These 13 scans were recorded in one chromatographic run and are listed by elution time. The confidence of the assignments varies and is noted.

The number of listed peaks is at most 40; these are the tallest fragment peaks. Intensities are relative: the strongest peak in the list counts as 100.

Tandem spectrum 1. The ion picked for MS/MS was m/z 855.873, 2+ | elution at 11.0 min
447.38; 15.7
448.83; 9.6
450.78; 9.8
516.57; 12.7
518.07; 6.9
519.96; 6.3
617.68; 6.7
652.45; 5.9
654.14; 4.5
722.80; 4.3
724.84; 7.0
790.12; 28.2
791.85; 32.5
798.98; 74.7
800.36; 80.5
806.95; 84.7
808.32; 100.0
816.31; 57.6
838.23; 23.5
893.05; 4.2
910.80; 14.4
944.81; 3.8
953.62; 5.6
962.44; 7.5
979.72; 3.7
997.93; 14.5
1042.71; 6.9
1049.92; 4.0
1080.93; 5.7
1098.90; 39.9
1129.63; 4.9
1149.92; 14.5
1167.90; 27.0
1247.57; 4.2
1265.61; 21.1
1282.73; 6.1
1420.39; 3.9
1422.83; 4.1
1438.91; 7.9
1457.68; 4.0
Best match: (tmt)-TDSTS(ph)STASSTSNR
Posterior probability: 0.35
Alternatives: (tmt)-TDS(ph)TSSTASSTSNR (confidence 0.15); (tmt)-TDST(ph)SSTASSTSNR (confidence 0.15); (tmt)-TDSTSS(ph)TASSTSNR (confidence 0.10)
The peaks do not settle the modification site.
Ions assigned for the first candidate: y(12) at 1265.61; b(12) at 1422.83; y(12)-H2O at 1247.57; y(13)-H3PO4 at 1282.73; b(6)-H3PO4 at 790.12; b(8)-H3PO4 at 962.44; b(9)-H2O at 1129.63; parent-H3PO4^2+ at 806.95

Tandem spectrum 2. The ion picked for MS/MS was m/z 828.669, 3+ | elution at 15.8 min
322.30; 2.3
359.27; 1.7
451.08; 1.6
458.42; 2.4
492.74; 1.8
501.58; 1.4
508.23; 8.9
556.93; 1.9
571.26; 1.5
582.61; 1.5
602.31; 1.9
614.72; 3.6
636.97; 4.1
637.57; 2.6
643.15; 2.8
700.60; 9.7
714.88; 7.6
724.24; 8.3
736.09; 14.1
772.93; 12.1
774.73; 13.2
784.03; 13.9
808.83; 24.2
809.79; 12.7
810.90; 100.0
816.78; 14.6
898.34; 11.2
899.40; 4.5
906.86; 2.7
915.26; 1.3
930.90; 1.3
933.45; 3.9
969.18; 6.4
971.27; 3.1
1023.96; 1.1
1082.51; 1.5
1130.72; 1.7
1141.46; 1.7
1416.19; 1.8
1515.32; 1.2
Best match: (tmt)-EVGSTETS(ph)QDGDASSSEGEM(ox)R
Posterior probability: 0.70
Alternatives: (tmt)-EVGST(ph)ETSQDGDASSSEGEM(ox)R (confidence 0.15); (tmt)-EVGS(ph)TETSQDGDASSSEGEM(ox)R (confidence 0.05); (tmt)-EVGSTET(ph)SQDGDASSSEGEM(ox)R (confidence 0.05)
The peaks do not settle the modification site.
Ions assigned for the first candidate: y(2) +M(ox)R at 322.30; y(4) +GE at 508.23; y(6) +SE at 724.24; y(7) +S at 810.90; y(8) +S at 898.34; y(9) +A at 969.18; y(11) +GD at 1141.46; b(2) +(tmt)-EV at 458.42; b(4) +GS at 602.31; b(7) +TET at 933.45; b(9)^2+ +S(ph)Q at 614.72; b(11)^2+ +DG at 700.60; y(8) iso1 at 899.40

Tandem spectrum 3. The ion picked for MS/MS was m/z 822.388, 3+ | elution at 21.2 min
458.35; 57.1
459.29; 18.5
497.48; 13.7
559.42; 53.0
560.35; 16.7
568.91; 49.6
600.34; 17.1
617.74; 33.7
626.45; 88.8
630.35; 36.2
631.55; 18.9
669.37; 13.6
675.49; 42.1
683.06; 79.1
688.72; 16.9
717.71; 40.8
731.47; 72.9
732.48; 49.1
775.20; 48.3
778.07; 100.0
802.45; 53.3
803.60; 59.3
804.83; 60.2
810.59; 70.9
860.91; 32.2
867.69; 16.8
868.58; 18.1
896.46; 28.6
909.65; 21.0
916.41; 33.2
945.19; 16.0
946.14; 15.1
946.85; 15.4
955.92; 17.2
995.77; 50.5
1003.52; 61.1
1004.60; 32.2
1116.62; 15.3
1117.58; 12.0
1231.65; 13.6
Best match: (tmt)-EAGLS(ph)QSHDDLSNATATPSVR
Posterior probability: 0.55
Alternatives: (tmt)-EAGLSQS(ph)HDDLSNATATPSVR (confidence 0.40)
The peaks do not settle the modification site.
Ions assigned for the first candidate: y(4) at 458.35; y(5) +T at 559.42; y(6) +A at 630.35; y(7) +T at 731.47; y(8) +A at 802.45; y(9) +N at 916.41; y(10) +S at 1003.52; y(11) +L at 1116.62; y(12) +D at 1231.65; b(4) at 600.34; b(9)^2+ at 617.74; b(10)^2+ +D at 675.49; b(12)^2+ +LS at 775.20; b(5)-H3PO4 at 669.37; b(9)-H3PO4^2+ at 568.91; b(10)-H3PO4^2+ at 626.45; b(11)-H3PO4^2+ at 683.06; b(15)-H2O^2+ at 909.65; b(16)-H2O^2+ at 945.19; b(17)-H3PO4^2+ at 955.92; y(6) iso1 at 631.55; y(11) iso1 at 1117.58

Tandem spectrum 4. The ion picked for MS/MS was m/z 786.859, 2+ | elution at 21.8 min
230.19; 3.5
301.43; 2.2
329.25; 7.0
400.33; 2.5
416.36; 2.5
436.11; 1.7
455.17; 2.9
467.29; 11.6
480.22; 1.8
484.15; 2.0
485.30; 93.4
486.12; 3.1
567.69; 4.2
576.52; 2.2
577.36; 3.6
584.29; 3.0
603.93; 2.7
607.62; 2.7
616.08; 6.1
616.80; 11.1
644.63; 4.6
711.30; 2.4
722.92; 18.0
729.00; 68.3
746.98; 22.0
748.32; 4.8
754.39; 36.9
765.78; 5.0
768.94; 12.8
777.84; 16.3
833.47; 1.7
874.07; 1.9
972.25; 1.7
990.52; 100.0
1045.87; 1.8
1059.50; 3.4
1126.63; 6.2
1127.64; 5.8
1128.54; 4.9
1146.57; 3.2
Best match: (tmt)-VSS(ph)PPNAMMSSR
Posterior probability: 0.98
Alternatives: none found
Formula: C58[13C]4H107N17[15N]O23PS2; Monoisotopic mass: 1571.7040 Da; Matched intensity: 49%; Cleavages seen: 4 of 11
Ions assigned: y(4) at 480.22; y(9) at 990.52; b(1) +(tmt)-V at 329.25; b(2) +S at 416.36; y(10)-H3PO4 at 1059.50; y(11)-H3PO4 at 1146.57; b(3)-H3PO4 at 485.30; b(9)-H3PO4 at 1126.63; a(1) at 301.43; parent-H2O^2+ at 777.84; b(3)-H3PO4 iso1 at 486.12

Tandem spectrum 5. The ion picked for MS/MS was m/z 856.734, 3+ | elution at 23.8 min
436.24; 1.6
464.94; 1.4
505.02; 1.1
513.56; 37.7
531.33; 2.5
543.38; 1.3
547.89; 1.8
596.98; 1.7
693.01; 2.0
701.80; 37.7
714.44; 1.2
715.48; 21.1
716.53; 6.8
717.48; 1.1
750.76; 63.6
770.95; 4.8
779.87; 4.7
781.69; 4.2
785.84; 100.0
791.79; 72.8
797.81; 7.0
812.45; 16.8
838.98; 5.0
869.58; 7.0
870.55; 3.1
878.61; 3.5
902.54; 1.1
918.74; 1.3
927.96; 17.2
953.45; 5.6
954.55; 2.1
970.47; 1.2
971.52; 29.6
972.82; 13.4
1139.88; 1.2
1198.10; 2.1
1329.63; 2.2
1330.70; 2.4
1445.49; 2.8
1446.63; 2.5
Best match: (tmt)-ELAGNTSS(ph)PPLS(ph)PGRPSPMQR
Posterior probability: 0.90
Alternatives: none found
Formula: C99[13C]4H173N30[15N]O39P2S; Monoisotopic mass: 2567.1807 Da; Matched intensity: 42%; Cleavages seen: 7 of 20; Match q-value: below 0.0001
Ions assigned: y(4) at 531.33; y(6) +PS at 715.48; y(9)^2+ +PGR at 513.56; y(12)^2+ +PLS(ph) at 701.80; y(13)^2+ +P at 750.76; b(3) +(tmt)-ELA at 543.38; b(5) +GN at 714.44; b(8)-H3PO4 at 971.52; b(12)-H3PO4 at 1445.49; b(15)-H3PO4^2+ at 878.61; y(6) iso1 at 716.53; b(12)-H3PO4 iso1 at 1446.63

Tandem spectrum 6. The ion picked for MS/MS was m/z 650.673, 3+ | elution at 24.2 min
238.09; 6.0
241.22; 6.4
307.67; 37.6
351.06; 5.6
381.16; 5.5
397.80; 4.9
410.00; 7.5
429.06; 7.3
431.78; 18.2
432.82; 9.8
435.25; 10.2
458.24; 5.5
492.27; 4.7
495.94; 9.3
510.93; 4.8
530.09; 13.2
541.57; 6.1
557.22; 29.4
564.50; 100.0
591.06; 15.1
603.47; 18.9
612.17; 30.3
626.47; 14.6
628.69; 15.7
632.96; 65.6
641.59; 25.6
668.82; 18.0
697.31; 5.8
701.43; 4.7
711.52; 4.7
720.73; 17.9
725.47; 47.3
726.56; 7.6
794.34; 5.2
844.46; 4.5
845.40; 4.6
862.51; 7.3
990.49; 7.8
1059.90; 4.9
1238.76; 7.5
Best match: (tmt)-RIDFTPVS(ph)PAPSPTR
Posterior probability: 0.99
Alternatives: none found
Formula: C81[13C]4H138N22[15N]O27P; Monoisotopic mass: 1948.9975 Da; Matched intensity: 50%; Cleavages seen: 5 of 14; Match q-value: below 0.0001
Ions assigned: y(5) at 557.22; y(7) +PA at 725.47; y(12)^2+ at 668.82; b(3)^2+ +(tmt)-RID at 307.67; b(5) +FT at 862.51; b(5)^2+ at 431.78; b(7)^2+ +PV at 530.09; y(8)-H3PO4 at 794.34; y(8)-H3PO4^2+ at 397.80; y(10)-H3PO4 at 990.49; y(10)-H3PO4^2+ at 495.94; y(12)-H3PO4 at 1238.76; b(5)-H2O at 844.46; b(5)-NH3 at 845.40; b(8)-H3PO4^2+ at 564.50

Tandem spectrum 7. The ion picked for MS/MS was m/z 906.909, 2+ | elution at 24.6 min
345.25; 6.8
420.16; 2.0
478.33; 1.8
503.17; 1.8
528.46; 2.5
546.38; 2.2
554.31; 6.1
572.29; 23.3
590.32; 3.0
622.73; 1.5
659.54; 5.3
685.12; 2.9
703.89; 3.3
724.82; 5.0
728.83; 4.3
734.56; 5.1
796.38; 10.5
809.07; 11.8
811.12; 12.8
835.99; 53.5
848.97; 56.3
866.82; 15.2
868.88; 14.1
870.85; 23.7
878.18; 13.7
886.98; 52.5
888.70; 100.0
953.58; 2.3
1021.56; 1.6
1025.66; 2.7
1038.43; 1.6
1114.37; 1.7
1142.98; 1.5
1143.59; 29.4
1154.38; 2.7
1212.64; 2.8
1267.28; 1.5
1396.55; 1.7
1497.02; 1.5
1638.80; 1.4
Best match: (tmt)-DGTS(ph)PEEEIEIER
Posterior probability: 0.99
Alternatives: none found
Formula: C69[13C]4H119N17[15N]O33P; Monoisotopic mass: 1811.8029 Da; Matched intensity: 19%; Cleavages seen: 7 of 12; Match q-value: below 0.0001
Ions assigned: y(4) at 546.38; y(5) +I at 659.54; y(9) at 1143.59; b(1) +(tmt)-D at 345.25; b(7) at 1025.66; b(8) +E at 1154.38; b(10) +IE at 1396.55; b(12) +IE at 1638.80; y(4)-H2O at 528.46; y(10)-H3PO4 at 1212.64; b(4)-H3PO4 at 572.29; b(6)-H2O at 878.18

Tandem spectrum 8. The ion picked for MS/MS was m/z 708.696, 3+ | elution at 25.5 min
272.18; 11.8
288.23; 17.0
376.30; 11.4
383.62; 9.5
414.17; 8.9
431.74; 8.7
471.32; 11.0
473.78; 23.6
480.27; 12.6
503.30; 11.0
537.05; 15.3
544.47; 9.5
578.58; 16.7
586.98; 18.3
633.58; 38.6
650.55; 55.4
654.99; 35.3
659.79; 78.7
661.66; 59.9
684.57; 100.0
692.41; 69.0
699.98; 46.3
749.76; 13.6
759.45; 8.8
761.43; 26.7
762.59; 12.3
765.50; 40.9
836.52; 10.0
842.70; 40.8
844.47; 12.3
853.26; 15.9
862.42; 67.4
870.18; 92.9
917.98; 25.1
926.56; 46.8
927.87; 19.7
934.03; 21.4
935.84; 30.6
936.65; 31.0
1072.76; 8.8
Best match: (tmt)-LC(cam)EETPITSVPRGS(ph)LR
Posterior probability: 0.85
Alternatives: (tmt)-LC(cam)EETPITS(ph)VPRGSLR (confidence 0.10)
The peaks do not settle the modification site.
Formula: C84[13C]4H152N24[15N]O31PS; Monoisotopic mass: 2123.0649 Da; Matched intensity: 38%; Cleavages seen: 6 of 15; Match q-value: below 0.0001
Ions assigned for the first candidate: y(2) +LR at 288.23; y(6) at 765.50; b(2) +(tmt)-LC(cam) at 503.30; b(4) +EE at 761.43; b(5) +T at 862.42; b(7) +PI at 1072.76; b(7)^2+ at 537.05; y(4)-H3PO4 at 414.17; y(12)-H3PO4^2+ at 633.58; y(15)-H3PO4^2+ at 842.70; b(5)-H2O at 844.47; b(8)-H2O^2+ at 578.58; b(14)-H3PO4^2+ at 870.18; b(15)-H3PO4^2+ at 926.56; b(4) iso1 at 762.59

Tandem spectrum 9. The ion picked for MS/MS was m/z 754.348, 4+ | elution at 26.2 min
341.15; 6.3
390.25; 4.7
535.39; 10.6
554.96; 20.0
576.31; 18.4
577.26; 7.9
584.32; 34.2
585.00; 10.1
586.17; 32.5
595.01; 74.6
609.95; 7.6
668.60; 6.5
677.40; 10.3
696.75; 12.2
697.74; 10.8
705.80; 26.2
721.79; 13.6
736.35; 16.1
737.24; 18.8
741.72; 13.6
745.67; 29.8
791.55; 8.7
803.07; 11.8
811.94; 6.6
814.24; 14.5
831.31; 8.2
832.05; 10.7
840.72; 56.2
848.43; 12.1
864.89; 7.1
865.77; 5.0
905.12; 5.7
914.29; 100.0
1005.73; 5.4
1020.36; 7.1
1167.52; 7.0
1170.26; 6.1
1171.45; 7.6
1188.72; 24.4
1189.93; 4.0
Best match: (tmt)-EDSRGS(ph)LIPEGATGFPDQGNTGENTR
Posterior probability: 0.55
Alternatives: (tmt)-EDS(ph)RGSLIPEGATGFPDQGNTGENTR (confidence 0.30)
The peaks do not settle the modification site.
Ions assigned for the first candidate: y(3) +NTR at 390.25; y(5) +GE at 576.31; y(6) +T at 677.40; y(8) +GN at 848.43; y(11) +PDQ at 1188.72; y(11)^2+ at 595.01; y(12)^2+ +F at 668.60; y(13)^2+ +G at 696.75; b(8) at 1167.52; b(8)^2+ at 584.32; b(14)^2+ at 840.72; b(15)^2+ +F at 914.29; b(17)^2+ +PD at 1020.36; b(8)-H3PO4^2+ at 535.39; b(15)-H3PO4^2+ at 864.89; b(15)-H2O^2+ at 905.12; b(14)-H3PO4^2+ or y(7) at 791.55; b(13)-H2O^2+ or y(16)-NH3^2+ at 803.07; y(5) iso1 at 577.26

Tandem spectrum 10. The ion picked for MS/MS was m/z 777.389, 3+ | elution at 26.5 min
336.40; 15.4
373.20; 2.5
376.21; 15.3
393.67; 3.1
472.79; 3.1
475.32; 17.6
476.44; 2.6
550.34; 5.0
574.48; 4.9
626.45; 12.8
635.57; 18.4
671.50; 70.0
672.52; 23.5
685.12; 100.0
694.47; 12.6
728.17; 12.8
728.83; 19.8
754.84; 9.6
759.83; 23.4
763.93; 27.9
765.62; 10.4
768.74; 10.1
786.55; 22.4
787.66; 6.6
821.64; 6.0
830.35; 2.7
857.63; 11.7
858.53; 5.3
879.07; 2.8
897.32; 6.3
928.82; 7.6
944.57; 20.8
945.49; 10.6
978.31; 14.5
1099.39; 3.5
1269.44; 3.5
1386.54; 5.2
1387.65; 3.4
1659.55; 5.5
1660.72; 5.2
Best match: (tmt)-TS(ph)NGDLSDSTVSADPVVK(tmt)
Posterior probability: 0.70
Alternatives: (tmt)-T(ph)SNGDLSDSTVSADPVVK(tmt) (confidence 0.15); (tmt)-TSNGDLS(ph)DSTVSADPVVK(tmt) (confidence 0.15)
The peaks do not settle the modification site.
Ions assigned for the first candidate: y(1) +K(tmt) at 376.21; y(2) +V at 475.32; y(3) +V at 574.48; y(4) +P at 671.50; y(4)^2+ at 336.40; y(5) +D at 786.55; y(5)^2+ at 393.67; y(6) +A at 857.63; y(7) +S at 944.57; y(7)^2+ at 472.79; b(6) at 897.32; b(8) +SD at 1099.39; b(8)^2+ at 550.34; b(11) +STV at 1386.54; b(15)^2+ at 879.07; b(17)^2+ +VV at 978.31; b(10)-H2O at 1269.44; b(11)-H2O^2+ at 685.12; b(13)-H2O^2+ at 763.93; y(2) iso1 at 476.44; y(4) iso1 at 672.52; y(5) iso1 at 787.66; y(6) iso1 at 858.53; y(7) iso1 at 945.49; b(11) iso1 at 1387.65

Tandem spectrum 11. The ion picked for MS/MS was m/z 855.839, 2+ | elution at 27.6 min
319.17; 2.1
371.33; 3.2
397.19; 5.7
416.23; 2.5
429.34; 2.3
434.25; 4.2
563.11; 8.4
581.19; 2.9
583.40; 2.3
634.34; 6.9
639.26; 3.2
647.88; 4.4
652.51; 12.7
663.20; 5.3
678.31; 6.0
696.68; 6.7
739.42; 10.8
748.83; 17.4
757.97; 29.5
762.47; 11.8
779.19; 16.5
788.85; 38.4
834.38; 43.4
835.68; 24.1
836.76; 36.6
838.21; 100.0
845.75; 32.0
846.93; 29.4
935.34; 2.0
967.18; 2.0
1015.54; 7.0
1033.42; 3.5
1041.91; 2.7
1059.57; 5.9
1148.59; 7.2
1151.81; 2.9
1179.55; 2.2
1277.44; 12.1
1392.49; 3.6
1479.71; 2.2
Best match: (tmt)-S(ph)PSAS(ph)ITDEDSNV
Posterior probability: 0.85
Alternatives: (tmt)-S(ph)PS(ph)ASITDEDSNV (confidence 0.10)
The peaks do not settle the modification site.
Formula: C60[13C]4H106N15[15N]O34P2; Monoisotopic mass: 1709.6637 Da; Matched intensity: 32%; Cleavages seen: 9 of 12; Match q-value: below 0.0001
Ions assigned for the first candidate: y(3) +SNV at 319.17; y(4) +D at 434.25; y(6) +DE at 678.31; y(7) +T at 779.19; y(9) +S(ph)I at 1059.57; b(1) +(tmt)-S(ph) at 397.19; b(3) +PS at 581.19; b(4) +A at 652.51; b(7) +S(ph)IT at 1033.42; b(8) +D at 1148.59; b(9) +E at 1277.44; b(10) +D at 1392.49; b(11) +S at 1479.71; y(4)-H2O at 416.23; y(7)-NH3 at 762.47; b(4)-H2O at 634.34; b(6)-H3PO4 at 834.38; b(7)-H3PO4 at 935.34; b(7)-H2O at 1015.54; b(9)-H3PO4 at 1179.55; y(5) or b(3)-H2O at 563.11

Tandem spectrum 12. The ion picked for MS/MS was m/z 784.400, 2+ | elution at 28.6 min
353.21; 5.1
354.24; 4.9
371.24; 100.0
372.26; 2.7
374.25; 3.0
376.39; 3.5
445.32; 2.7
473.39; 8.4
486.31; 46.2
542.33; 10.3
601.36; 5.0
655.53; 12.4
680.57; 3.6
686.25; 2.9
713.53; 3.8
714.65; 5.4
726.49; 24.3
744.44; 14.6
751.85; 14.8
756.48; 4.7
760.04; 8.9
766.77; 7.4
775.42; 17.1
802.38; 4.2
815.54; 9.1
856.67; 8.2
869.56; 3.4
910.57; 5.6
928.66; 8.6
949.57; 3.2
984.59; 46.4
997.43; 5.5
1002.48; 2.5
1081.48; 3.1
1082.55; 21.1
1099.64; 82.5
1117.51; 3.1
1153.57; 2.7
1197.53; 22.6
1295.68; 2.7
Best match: (tmt)-SGVS(ph)ITIDDPVR
Posterior probability: 0.99
Alternatives: none found
Formula: C61[13C]4H112N16[15N]O25P; Monoisotopic mass: 1566.7857 Da; Matched intensity: 79%; Cleavages seen: 7 of 11; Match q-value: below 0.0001
Ions assigned: y(3) +PVR at 371.24; y(4) +D at 486.31; y(5) +D at 601.36; y(7) +TI at 815.54; y(8) +I at 928.66; b(2) +(tmt)-SG at 374.25; b(3) +V at 473.39; b(8) at 1082.55; b(9) +D at 1197.53; y(3)-H2O at 353.21; y(8)-H2O at 910.57; y(9)-H3PO4 at 997.43; y(11)-H3PO4 at 1153.57; b(4)-H3PO4 at 542.33; b(5)-H3PO4 at 655.53; b(6)-H3PO4 at 756.48; b(7)-H3PO4 at 869.56; b(7)-H2O at 949.57; b(8)-H3PO4 at 984.59; b(9)-H3PO4 at 1099.64; b(11)-H3PO4 at 1295.68; a(3) at 445.32; parent-H2O^2+ at 775.42; y(3) iso1 at 372.26

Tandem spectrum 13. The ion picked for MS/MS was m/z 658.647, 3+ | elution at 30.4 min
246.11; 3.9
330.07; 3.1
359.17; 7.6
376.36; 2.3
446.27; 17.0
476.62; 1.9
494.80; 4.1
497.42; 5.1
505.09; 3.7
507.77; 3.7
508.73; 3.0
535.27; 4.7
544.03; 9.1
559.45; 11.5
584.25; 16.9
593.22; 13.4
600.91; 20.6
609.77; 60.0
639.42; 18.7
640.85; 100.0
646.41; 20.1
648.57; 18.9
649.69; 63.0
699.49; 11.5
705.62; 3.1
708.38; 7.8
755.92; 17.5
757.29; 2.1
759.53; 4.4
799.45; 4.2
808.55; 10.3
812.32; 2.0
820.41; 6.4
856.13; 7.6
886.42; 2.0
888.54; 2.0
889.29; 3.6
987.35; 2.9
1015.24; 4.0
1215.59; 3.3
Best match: (tmt)-SGS(ph)ESEEAELSLSLAR
Posterior probability: 0.40
Alternatives: (tmt)-S(ph)GSESEEAELSLSLAR (confidence 0.30); (tmt)-SGSES(ph)EEAELSLSLAR (confidence 0.25)
The peaks do not settle the modification site.
Ions assigned for the first candidate: y(2) +AR at 246.11; y(3) +L at 359.17; y(4) +S at 446.27; y(6) +SL at 646.41; y(8) +EL at 888.54; y(11)^2+ +EEA at 609.77; b(5) at 757.29; b(6) +E at 886.42; b(7) +E at 1015.24; b(8)^2+ +A at 544.03; b(9) +E at 1215.59; b(13)^2+ at 808.55; y(15)-H2O^2+ at 820.41; b(8)-H3PO4^2+ at 494.80; b(11)-H2O^2+ at 699.49; b(12)-H2O^2+ at 755.92; b(13)-H2O^2+ at 799.45; b(14)-H2O^2+ at 856.13; a(7) at 987.35; y(5) or b(9)-H3PO4^2+ at 559.45

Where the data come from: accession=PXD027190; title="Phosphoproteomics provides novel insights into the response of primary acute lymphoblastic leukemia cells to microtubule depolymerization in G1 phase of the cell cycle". Source organism: Homo sapiens. Sample details: strain: ALL-5 primary acute lymphoblastic leukemia cells; material: cells (G1 phase, elutriated); health: acute lymphoblastic leukemia; medium: Iscove's Modified Dulbecco's Medium with supplements; extract: phosphopeptide enriched (TiO2 and Fe-NTA). Peptides were produced with trypsin as the protease. Source instrument: Orbitrap Fusion Lumos. Fragment tolerance: 0.5 m/z.